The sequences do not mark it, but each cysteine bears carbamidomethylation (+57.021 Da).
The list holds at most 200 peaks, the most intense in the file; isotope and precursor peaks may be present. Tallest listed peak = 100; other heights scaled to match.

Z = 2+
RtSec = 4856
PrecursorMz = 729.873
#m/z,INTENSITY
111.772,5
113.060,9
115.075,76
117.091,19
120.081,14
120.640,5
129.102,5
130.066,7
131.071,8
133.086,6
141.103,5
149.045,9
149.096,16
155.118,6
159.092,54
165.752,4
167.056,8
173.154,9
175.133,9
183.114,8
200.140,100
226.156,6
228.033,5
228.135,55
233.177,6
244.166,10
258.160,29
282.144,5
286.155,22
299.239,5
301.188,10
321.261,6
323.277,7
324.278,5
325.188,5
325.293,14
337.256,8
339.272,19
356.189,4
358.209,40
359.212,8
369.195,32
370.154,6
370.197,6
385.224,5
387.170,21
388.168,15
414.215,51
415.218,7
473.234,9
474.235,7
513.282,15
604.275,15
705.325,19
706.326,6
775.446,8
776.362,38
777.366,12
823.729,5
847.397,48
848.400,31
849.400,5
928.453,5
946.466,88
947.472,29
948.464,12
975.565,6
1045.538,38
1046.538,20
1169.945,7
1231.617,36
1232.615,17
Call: NIWVVAATMN[+0.9840]GGPK, 99%
Formula: C65H103N17O19S | Calculated mass: 1457.7337 Da
Ion assignments: 244.166 = y2, 301.188 = y3, 358.209 = y4, 473.234 = y5, 604.275 = y6, 705.325 = y7, 776.362 = y8, 847.397 = y9, 946.466 = y10, 1045.538 = y11, 1231.617 = y12, 228.135 = b2, 414.215 = b3, 513.282 = b4, 129.102 = y1-H2O, 226.156 = y2-H2O, 928.453 = y10-H2O, 200.140 = a2, 258.160 = int. WV-CO, 286.155 = int. WV, 385.224 = int. WVV, 159.092 = immonium W, 359.212 = y4 isotope, 415.218 = b3 isotope, 706.326 = y7 isotope, 777.366 = y8 isotope, 848.400 = y9 isotope, 849.400 = y9 2nd isotope, 947.472 = y10 isotope, 1046.538 = y11 isotope, 1232.615 = y12 isotope

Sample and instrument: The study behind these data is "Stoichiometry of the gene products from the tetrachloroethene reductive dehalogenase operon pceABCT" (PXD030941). Sample origin: Dehalobacter restrictus. Digestion enzyme: trypsin. The spectra come from Orbitrap Exploris 480, and fragmentation was by HCD.